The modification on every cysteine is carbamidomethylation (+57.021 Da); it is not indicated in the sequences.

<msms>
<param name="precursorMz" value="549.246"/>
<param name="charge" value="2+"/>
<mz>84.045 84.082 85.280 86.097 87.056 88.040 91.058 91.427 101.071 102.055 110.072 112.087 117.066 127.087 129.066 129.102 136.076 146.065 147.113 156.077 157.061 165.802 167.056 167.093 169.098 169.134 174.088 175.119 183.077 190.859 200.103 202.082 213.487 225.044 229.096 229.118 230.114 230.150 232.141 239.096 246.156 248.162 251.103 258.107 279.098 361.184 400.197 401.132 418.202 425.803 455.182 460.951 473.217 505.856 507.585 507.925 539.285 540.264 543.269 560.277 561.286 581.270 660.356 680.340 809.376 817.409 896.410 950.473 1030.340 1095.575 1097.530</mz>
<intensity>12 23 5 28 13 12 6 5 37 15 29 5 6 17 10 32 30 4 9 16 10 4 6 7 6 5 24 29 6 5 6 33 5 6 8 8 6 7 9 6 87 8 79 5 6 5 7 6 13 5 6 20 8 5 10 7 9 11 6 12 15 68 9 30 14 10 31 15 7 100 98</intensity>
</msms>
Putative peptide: NSSEVYGN(deam)AR [0.99]
Mods: deamidation on N8
Calculated mass: 1096.4785 Da
Intensity explained: 34%
Bonds covered: 8 of 9
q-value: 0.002
From protein: Glycerol kinase 2 (glpK2, Q51390)
Taxon: Pseudomonas aeruginosa
Neutral mass: 1096.477 Da
Fragment annotation:
* 84.05 = immonium E-H2O
* 87.06 = a1
* 102.06 = immonium E
* 112.09 = immonium R-NH3
* 136.08 = immonium Y
* 174.09 = a2
* 175.12 = y1
* 202.08 = b2
* 246.16 = y2
* 361.18 = y3
* 400.20 = y4-H2O
* 401.13 = b4-NH3
* 418.20 = y4
* 581.27 = y5
* 680.34 = y6
* 809.38 = y7
* 896.41 = y8

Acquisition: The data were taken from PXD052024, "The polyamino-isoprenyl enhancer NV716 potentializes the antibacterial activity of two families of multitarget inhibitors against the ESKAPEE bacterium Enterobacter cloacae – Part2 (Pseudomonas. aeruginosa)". The analysed material came from Pseudomonas aeruginosa BWHPSA046. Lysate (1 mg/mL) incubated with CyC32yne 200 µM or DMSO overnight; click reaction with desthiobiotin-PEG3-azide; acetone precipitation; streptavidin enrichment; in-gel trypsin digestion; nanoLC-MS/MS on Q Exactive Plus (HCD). The sample: strain: PAO1; material: total cell lysate; extract: streptavidin enrichment of desthiobiotin-clicked proteins. For digestion, trypsin was used. Source instrument: Q Exactive Plus. Multiply charged fragments may be listed at their singly charged m/z, since the data were charge-deconvoluted.